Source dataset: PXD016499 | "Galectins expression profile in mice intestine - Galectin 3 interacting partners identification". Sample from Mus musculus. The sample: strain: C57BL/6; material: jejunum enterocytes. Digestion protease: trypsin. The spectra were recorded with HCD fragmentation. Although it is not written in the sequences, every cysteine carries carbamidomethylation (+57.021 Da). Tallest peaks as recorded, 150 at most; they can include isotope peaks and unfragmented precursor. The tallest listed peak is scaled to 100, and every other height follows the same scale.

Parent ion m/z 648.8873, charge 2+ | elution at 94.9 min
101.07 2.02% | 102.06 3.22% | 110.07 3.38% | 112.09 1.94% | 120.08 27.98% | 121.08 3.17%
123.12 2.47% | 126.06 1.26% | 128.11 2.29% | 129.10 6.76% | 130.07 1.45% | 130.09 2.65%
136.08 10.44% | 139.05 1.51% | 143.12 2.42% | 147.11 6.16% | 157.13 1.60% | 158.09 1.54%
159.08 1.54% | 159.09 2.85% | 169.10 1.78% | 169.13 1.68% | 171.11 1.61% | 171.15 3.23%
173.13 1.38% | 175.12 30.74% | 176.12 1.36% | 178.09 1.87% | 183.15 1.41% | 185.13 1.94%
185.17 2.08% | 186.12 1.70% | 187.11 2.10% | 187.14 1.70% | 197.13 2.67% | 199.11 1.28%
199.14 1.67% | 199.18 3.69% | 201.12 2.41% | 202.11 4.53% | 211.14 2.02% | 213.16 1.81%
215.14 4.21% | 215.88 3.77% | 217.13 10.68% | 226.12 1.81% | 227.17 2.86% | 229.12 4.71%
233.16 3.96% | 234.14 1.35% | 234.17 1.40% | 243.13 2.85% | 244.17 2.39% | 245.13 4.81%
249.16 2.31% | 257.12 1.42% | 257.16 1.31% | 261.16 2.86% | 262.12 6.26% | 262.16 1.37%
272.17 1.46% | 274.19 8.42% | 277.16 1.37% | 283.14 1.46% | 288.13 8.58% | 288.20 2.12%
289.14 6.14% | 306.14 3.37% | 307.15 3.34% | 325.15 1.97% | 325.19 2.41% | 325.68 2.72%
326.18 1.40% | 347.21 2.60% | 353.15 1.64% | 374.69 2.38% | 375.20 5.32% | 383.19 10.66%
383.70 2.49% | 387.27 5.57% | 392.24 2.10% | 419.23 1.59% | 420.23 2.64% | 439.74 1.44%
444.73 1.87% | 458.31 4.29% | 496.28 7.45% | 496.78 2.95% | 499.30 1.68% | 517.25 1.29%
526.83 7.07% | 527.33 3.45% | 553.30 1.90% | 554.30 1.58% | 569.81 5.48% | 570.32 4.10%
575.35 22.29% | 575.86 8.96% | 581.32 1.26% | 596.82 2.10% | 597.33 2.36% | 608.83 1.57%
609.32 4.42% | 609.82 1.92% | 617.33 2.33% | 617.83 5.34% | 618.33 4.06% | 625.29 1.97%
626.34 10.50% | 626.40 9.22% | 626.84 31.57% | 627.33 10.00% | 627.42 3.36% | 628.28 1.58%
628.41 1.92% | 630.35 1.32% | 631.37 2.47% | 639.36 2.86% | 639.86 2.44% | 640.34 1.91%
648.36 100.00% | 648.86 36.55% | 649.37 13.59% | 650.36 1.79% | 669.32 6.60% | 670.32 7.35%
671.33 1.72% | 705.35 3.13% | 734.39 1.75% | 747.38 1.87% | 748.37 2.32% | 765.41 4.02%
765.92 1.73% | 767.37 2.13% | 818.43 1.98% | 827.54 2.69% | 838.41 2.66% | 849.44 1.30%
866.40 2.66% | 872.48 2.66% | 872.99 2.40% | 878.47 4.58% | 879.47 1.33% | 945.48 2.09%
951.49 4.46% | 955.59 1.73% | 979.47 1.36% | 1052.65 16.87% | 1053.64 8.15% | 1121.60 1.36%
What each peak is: 101.07 is Imm-Q, 102.06 is Imm-E, 112.09 is Imm-R-NH3, 120.08 is Imm-F, 121.08 is Imm-F isotope, 158.09 is y1-NH3, 175.12 is y1, 176.12 is y1 isotope, 217.13 is a2, 245.13 is b2, 288.20 is y2, 526.83 is y9++, 527.33 is y9++ isotope, 575.35 is y10++, 575.86 is y10++ isotope, 670.32 is b6, 671.33 is b6 isotope, 827.54 is y7, 878.47 is b8-H2O, 879.47 is b8-H2O isotope, 955.59 is y8, 1052.65 is y9, 1053.64 is y9 isotope
Suggested sequence: FPPQAELLLLR
Match confidence: near certain, 99%
Could also be: none found
Chemical formula: C62H101N15O15; Precursor error: -0.1 ppm; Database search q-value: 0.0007; Organism: Mus musculus; Neutral mass: 1295.760 Da; Order taken from the database: A5-E6